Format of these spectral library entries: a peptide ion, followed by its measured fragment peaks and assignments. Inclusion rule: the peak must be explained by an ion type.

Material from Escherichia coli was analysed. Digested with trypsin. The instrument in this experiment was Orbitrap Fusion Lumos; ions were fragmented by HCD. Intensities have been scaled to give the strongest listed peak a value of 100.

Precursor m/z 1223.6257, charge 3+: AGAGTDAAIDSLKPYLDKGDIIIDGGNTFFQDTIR
175.120 10 y1
340.163 9 b5-18
389.252 20 y3
455.190 11 b6-18
473.201 12 b6
504.280 8 y4
526.228 16 b7-18
544.239 12 b7
597.265 22 b8-18
615.276 22 b8
632.339 10 y5
710.350 9 b9-18
728.361 13 b9
779.408 13 y6
843.387 18 b10
926.477 15 y7
980.491 19 b20^2
1005.521 12 y18^2
1025.494 13 b12-18
1027.525 13 y8
1037.033 20 b21^2
1043.504 9 b12
1093.575 22 b22^2
1141.568 11 y9
1150.117 16 b23^2
1150.619 26 b23^2+i
1171.600 16 b13
1198.591 16 y10
1207.631 37 b24^2
1208.132 60 b24^2+i
1217.621 17 parent-18^3
1217.955 50 parent-17^3
1249.636 36 y22^2
1250.137 62 y22^2+i
1255.611 100 y11
1313.683 10 y23^2
1314.185 24 y23^2+i
1370.638 78 y12
1413.743 15 y25^2
1414.244 31 y25^2+i
1471.256 18 y26^2
1471.757 38 y26^2+i
1483.723 71 y13
1527.797 10 y27^2
1528.299 27 y27^2+i
1563.318 12 y28^2
1563.819 25 y28^2+i
1596.808 36 y14
1659.829 9 b17
1709.892 11 y15
1881.941 8 y17
1882.944 12 y17+i
Estimated confidence: 99%